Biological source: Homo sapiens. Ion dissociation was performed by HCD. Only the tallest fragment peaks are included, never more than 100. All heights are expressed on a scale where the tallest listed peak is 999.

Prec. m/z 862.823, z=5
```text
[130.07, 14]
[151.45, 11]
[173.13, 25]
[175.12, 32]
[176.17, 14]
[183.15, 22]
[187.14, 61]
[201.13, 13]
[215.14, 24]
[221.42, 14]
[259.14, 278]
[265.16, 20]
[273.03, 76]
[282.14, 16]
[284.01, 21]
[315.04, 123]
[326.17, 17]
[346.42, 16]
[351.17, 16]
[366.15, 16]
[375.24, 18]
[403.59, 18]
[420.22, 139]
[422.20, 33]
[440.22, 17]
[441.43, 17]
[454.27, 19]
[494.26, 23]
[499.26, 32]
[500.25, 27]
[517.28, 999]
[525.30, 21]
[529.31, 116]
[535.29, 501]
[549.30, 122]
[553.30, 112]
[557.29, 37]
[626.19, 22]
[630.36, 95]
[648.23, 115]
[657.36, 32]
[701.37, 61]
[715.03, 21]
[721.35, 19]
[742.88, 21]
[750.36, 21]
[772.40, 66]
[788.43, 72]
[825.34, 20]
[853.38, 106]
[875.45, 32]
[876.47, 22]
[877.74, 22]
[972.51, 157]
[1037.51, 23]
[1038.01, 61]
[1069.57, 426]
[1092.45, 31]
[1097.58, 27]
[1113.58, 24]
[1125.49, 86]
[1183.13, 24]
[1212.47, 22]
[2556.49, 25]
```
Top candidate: QDEARNRC(+57.02)GWDIAGDPGSIRTLQSNLGC(+57.02)LPPSSALPSGTR (0.60)
Neutral mass: 4309.079 Da
What each peak is:
173.13  int(SI-28)
175.12  y1
187.14  int(TL-28)
201.13  int(SI)
215.14  int(TL)
259.14  y5^2
282.14  int(PPS)
420.22  y4
440.22  int(PPSSA)
499.26  y5-18
500.25  y5-17
517.28  y5
535.29  y11^2
553.30  int(PPSSAL)
630.36  y6
788.43  y8
875.45  y9
972.51  y10
1069.57  y11
1097.58  y21-18^2